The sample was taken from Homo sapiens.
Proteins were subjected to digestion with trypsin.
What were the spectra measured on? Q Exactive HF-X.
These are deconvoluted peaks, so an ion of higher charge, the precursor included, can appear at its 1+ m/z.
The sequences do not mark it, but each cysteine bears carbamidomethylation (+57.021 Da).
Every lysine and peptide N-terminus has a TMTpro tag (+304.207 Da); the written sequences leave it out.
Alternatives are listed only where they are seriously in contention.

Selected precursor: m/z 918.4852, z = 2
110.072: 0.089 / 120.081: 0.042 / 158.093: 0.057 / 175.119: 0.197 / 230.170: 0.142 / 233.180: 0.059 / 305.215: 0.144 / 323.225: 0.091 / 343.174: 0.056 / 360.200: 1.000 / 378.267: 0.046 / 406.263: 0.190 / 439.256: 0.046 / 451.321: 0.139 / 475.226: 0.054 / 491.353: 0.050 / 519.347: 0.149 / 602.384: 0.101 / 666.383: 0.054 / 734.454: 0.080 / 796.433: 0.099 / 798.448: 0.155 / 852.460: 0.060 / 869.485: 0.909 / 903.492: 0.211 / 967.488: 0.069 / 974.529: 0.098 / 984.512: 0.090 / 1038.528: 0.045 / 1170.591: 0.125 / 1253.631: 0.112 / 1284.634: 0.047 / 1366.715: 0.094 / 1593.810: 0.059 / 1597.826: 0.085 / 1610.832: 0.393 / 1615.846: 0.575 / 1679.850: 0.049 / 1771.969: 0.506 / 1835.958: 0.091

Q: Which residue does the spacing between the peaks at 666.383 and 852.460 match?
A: The residue matching the gap of 186.077 is tryptophan (W), residue mass 186.079.

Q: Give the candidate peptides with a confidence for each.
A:
1) TLM[Oxidation]WDAPLLDGGAR: 0.99

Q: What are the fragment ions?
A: 175.119 (y1 +R) | 360.200 (y4 +GGA) | 475.226 (y5 +D) | 798.448 (y8 +PLL) | 869.485 (y9 +A) | 984.512 (y10 +D) | 1170.591 (y11 +W) | 406.263 (b1 +T) | 519.347 (b2 +L) | 666.383 (b3 +M[Oxidation]) | 852.460 (b4 +W) | 967.488 (b5 +D) | 1038.528 (b6 +A) | 158.093 (y1-NH3) | 343.174 (y4-NH3) | 1253.631 (y12-CH4SO) | 1366.715 (y13-CH4SO) | 602.384 (b3-CH4SO) | 903.492 (b5-CH4SO) | 974.529 (b6-CH4SO) | 378.267 (a1) | 491.353 (a2) | 1835.958 (prec) | 439.256 (int PLLD) | 305.215 (intact tag)

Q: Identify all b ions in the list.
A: b1, b2, b3, b4, b5 and b6.

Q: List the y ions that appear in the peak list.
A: y1, y4, y5, y8, y9, y10 and y11.